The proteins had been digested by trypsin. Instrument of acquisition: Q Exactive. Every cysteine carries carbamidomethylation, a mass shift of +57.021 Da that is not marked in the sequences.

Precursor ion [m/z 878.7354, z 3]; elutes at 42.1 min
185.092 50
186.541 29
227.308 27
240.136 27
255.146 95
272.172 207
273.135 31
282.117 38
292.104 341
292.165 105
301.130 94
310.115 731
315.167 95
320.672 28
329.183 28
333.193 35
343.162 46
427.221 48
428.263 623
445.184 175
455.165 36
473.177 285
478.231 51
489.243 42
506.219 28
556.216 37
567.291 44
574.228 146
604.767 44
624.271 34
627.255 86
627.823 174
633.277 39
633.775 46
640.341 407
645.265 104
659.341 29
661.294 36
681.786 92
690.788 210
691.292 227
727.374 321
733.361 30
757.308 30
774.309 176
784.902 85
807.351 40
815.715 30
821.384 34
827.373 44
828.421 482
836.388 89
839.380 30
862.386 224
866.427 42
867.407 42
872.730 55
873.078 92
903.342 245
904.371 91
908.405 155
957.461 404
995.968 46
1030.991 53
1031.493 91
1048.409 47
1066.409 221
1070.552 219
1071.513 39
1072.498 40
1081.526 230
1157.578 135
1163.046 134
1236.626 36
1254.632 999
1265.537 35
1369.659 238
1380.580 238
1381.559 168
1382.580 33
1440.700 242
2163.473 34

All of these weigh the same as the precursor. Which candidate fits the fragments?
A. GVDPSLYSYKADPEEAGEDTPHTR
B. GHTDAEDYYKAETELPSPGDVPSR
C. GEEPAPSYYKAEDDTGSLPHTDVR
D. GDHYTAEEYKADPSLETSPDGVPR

D.

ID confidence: high, 99%
Identified fragments: 1254.632 (y12) | 310.115 (b3) | 428.263 (y4) | 828.421 (y8) | 640.341 (y6) | 957.461 (y9) | 292.104 (b3-H2O) | 727.374 (y7) | 473.177 (b4) | 903.342 (b8) | 1440.700 (y14) | 1380.580 (b12) | 1369.659 (y13) | 1081.526 (y20 2+) | 691.292 (b12 2+ isotope) | 1066.409 (b9) | 1070.552 (y10) | 690.788 (b12 2+) | 272.172 (y2) | 774.309 (b7) | 445.184 (a4) | 627.823 (y12 2+) | 574.228 (b5) | 1157.578 (y11) | 1163.046 (y21 2+) | 292.165 (int(YK)) | 645.265 (b6) | 315.167 (int(KAD)) | 255.146 (y2-NH3) | 301.130 (int(HY)) | 681.786 (b12-H2O 2+) | 1031.493 (y19 2+ isotope) | 627.255 (b6-H2O) | 784.902 (y15 2+) | 872.730 (precursor-H2O 3+) | 1030.991 (y19 2+) | 478.231 (int(YKAD)) | 185.092 (int(PS)) | 427.221 (int(PSLE)) | 1048.409 (b9-H2O) | 633.775 (b11 2+ isotope) | 866.427 (y16 2+) | 1072.498 (y20-H2O 2+) | 633.277 (b11 2+) | 282.117 (a3) | 556.216 (b5-H2O) | 1236.626 (y12-H2O) | 455.165 (b4-H2O) | 1265.537 (b11) | 624.271 (b11-H2O 2+) | 821.384 (y22 3+) | 273.135 (int(HY-CO)) | 839.380 (b15 2+) | 320.672 (y6 2+)